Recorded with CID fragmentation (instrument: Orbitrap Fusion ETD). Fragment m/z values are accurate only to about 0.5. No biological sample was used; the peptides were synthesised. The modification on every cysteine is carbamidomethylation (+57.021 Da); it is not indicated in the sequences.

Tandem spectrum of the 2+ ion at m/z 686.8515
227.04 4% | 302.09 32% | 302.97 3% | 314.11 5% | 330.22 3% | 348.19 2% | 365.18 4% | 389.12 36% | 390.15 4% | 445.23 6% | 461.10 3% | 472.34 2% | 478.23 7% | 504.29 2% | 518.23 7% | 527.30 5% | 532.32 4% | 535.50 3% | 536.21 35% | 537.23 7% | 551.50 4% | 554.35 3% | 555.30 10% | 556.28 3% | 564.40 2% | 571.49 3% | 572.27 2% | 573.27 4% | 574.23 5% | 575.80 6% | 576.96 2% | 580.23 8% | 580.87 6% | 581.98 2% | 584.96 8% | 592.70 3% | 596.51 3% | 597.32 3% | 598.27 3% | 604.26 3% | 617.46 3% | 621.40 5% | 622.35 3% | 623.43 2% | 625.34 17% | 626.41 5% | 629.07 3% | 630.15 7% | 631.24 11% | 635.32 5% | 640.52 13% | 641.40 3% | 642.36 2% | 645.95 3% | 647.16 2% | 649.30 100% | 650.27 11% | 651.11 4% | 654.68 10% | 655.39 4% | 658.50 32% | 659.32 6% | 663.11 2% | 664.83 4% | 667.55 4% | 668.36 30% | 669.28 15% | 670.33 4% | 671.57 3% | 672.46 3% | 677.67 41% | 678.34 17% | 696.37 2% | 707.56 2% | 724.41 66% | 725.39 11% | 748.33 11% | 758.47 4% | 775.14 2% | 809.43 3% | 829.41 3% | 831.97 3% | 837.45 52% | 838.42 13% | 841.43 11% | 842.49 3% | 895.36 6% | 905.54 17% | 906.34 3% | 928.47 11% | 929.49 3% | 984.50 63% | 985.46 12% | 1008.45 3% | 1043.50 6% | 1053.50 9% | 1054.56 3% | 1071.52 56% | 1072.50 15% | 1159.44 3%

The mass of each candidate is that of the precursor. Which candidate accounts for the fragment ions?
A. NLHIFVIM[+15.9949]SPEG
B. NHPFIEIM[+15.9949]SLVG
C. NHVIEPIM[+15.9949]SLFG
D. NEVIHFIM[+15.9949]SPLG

A, i.e. NLHIFVIM[+15.9949]SPEG. How many b and y ions does each candidate match? 17 for A, 3 for B, 3 for C and 3 for D.

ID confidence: confident
Peaks accounted for:
- y3 +PEG, 302.09
- y4 +S, 389.12
- y5 +M[+15.9949], 536.21
- y6 +I, 649.30
- y7 +V, 748.33
- y8 +F, 895.36
- y9 +I, 1008.45
- b3 +NLH, 365.18
- b4 +I, 478.23
- b5 +F, 625.34
- b6 +V, 724.41
- b7 +I, 837.45
- b8 +M[+15.9949], 984.50
- b9 +S, 1071.52
- b10^2+ +P, 584.96
- y6-H2O, 631.24
- b3-NH3, 348.19
- b9-H2O, 1053.50
- prec-H2O^2+, 677.67
- y4 M+1, 390.15
- y5 M+1, 537.23
- b5 M+1, 626.41
- y6 M+1, 650.27
- b6 M+1, 725.39
- b7 M+1, 838.42
- b8 M+1, 985.46
- b9 M+1, 1072.50